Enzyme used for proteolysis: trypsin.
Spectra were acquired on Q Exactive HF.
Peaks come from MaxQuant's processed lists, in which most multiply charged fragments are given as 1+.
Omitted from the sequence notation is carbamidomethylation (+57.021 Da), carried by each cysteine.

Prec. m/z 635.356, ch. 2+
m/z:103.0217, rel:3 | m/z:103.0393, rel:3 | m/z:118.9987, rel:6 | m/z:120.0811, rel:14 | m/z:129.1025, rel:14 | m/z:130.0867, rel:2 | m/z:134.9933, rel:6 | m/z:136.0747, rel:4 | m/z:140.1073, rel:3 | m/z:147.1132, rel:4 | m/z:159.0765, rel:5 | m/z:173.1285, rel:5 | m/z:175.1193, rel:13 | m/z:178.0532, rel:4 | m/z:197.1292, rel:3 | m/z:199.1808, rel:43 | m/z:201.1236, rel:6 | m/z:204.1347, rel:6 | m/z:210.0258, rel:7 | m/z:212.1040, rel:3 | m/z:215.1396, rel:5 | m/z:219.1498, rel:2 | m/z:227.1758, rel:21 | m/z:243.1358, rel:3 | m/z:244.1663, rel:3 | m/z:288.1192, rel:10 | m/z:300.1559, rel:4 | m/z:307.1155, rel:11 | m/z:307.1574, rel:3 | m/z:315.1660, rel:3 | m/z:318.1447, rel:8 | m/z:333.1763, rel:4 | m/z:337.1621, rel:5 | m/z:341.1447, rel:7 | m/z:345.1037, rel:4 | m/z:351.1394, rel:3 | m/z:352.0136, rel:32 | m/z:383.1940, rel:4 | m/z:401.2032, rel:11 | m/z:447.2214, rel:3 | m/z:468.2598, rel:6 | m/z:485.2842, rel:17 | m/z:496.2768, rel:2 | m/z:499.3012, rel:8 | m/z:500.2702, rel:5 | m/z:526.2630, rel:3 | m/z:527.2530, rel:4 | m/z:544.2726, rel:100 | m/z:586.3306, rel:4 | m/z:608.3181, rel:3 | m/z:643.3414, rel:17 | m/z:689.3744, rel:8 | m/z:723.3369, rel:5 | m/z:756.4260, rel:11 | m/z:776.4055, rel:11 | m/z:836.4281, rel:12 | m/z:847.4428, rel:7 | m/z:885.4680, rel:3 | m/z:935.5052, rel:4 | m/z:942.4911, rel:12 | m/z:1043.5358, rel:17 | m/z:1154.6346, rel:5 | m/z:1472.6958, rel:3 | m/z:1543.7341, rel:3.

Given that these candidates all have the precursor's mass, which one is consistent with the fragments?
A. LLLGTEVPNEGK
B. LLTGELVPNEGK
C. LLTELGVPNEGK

The answer is B, LLTGELVPNEGK. The b and y ions that match come to 8 for A, 11 for B and 9 for C.

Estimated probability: 0.99
Ion assignments: 129.1025 y1-H2O, 130.0867 y1-NH3, 147.1132 y1, 159.0765 internal TG, 197.1292 internal VP, 199.1808 a2, 204.1347 y2, 212.1040 internal PN, 215.1396 internal LT, 227.1758 b2, 243.1358 internal EL, 288.1192 internal TGE, 300.1559 internal GEL, 315.1660 y3-H2O, 333.1763 y3, 341.1447 internal PNE, 401.2032 internal LTGE, 447.2214 y4, 496.2768 b5-H2O, 526.2630 y5-H2O, 544.2726 y5, 643.3414 y6, 756.4260 y7, 885.4680 y8, 942.4911 y9, 1043.5358 y10